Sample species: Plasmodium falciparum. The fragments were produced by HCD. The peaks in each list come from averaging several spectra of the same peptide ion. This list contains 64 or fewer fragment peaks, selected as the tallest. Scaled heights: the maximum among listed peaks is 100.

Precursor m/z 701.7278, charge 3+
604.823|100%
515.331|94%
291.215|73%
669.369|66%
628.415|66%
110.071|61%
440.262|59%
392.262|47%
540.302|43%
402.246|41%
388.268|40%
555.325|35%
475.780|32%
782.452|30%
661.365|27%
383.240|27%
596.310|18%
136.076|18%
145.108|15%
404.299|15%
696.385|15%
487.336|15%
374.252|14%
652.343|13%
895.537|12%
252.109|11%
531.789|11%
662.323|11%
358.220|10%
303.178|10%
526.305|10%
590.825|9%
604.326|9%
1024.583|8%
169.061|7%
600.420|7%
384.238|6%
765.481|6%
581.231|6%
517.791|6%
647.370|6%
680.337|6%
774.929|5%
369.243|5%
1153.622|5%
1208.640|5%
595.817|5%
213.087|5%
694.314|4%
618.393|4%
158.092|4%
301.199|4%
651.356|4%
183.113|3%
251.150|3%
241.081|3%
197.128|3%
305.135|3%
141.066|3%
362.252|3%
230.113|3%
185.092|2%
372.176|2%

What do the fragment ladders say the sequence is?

Neutral mass 2102.162 Da (precursor m/z 701.7278, 3+).

y series from the C-terminal end, starting value H2O + H+ (19.018):
y1 291.215: +272.197 = K(+144.10)
y2 392.262: +101.047 = T
y3 555.325: +163.063 = Y
y4 669.369: +114.044 = N
y5 782.452: +113.083 = L/I
y6 895.537: +113.085 = L/I
y7 1024.583: +129.046 = E
y8 1153.622: +129.039 = E
What is left from the last y ion to MH+: 949.55 = residues left unassigned

b series read N-terminus first; origin at a proton (1.007):
b2 303.178: +302.171 = possibly A + S, or G + T, after taking off the terminal +144.10
b3 402.246: +99.068 = V
b4 515.331: +113.085 = L/I
b5 628.415: +113.084 = L/I
b6 765.481: +137.066 = H
b? 1208.640: +443.159 = residues left unassigned

Joining the ladders at b 765.481 and y 1153.622: 185.07 = possibly A + N, or G + Q

That gives [302.171 Da]VLLH[185.07 Da]EELLNYTK[iTRAQ4plex]; these steps do not settle the rest. Each L may be isoleucine.

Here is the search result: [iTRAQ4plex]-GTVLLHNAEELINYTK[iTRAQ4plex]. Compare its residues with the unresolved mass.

The gap of 302.171 is [iTRAQ4plex]-GT, calculated 302.171.
The gap of 185.07 is NA, calculated 185.080.
Whole peptide: calculated 2102.162 Da, measured 2102.162.

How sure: 99%
Peak labels: imm(H) at 110.07 | imm(Y) at 136.08 | cleaved tag at 145.11 | LH internal at 251.15 | HN internal at 252.11 | y1 at 291.22 | b2 at 303.18 | EEL internal at 372.18 | a3 at 374.25 | b6++ at 383.24 | b3-H2O at 384.24 | y2 at 392.26 | b3 at 402.25 | b7++ at 440.26 | b8++ at 475.78 | a4 at 487.34 | b4 at 515.33 | b9-NH3++ at 531.79 | b9++ at 540.30 | y3 at 555.33 | b10-H2O++ at 595.82 | b10-NH3++ at 596.31 | a5 at 600.42 | b10++ at 604.82 | b5 at 628.42 | y4-H2O at 651.36 | y4-NH3 at 652.34 | b11++ at 661.37 | y4 at 669.37 | b6 at 765.48 | b13++ at 774.93 | y5 at 782.45 | y6 at 895.54 | y7 at 1024.58 | y8 at 1153.62 | b10 at 1208.64